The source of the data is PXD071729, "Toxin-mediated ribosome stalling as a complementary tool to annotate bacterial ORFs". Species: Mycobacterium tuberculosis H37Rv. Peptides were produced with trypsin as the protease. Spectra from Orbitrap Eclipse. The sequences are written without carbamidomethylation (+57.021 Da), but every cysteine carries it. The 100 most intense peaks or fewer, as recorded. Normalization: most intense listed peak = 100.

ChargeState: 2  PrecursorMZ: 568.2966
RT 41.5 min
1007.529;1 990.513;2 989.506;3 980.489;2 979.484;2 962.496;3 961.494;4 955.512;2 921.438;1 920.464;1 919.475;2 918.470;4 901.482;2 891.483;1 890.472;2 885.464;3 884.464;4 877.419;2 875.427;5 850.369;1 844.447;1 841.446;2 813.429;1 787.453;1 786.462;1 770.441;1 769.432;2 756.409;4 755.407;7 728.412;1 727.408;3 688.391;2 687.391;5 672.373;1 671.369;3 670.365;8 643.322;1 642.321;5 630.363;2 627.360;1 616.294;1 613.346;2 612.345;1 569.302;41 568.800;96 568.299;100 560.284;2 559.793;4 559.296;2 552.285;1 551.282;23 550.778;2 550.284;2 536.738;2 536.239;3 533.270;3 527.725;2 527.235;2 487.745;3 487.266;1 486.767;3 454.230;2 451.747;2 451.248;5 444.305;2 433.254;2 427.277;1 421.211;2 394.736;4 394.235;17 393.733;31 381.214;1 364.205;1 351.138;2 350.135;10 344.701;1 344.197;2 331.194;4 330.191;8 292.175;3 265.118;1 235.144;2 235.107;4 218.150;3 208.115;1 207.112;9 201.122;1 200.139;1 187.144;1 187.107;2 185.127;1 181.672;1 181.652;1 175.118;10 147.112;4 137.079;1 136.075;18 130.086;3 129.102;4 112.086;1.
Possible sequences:
1) YADVGGELRR	99%
Modified residues: none
Chemical formula: C48H78N16O16
Calculated monoisotopic mass: 1134.5782 Da
Error: +0.4 ppm
Explained intensity: 72%
Backbone bonds with an ion: 7 of 9
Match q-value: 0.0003
Protein match: 3-methyl-2-oxobutanoate hydroxymethyltransferase (panB, P9WIL7)
Taxon: Mycobacterium tuberculosis
Order not fixed by the main ion series: G6-E7, L8-R9
Interpreted peaks:
568.299 precursor++
568.800 precursor++ isotope
569.302 precursor++ 2nd isotope
393.733 y7++
136.075 immonium Y
394.235 y7++ isotope
350.135 b3+
175.118 y1+
207.112 a2+
670.365 y6-NH3+
687.391 y6+
451.248 y8++
884.464 y8-NH3+
559.793 precursor-NH3++
394.736 y7++ 2nd isotope
235.107 b2+
671.369 y6-NH3+ isotope
885.464 y8-NH3+ isotope
486.767 y9++
688.391 y6+ isotope
351.138 b3+ isotope
901.482 y8+
451.747 y8++ isotope
769.432 y7-NH3+
444.305 y3+
630.363 y5+
955.512 y9-NH3+
613.346 y5-NH3+
559.296 precursor-H2O++
344.197 y6++
770.441 y7-NH3+ isotope
487.266 y9++ isotope
786.462 y7+
137.079 immonium Y isotope
112.086 immonium R-NH3
344.701 y6++ isotope
672.373 y6-NH3+ 2nd isotope
427.277 y3-NH3+
208.115 a2+ isotope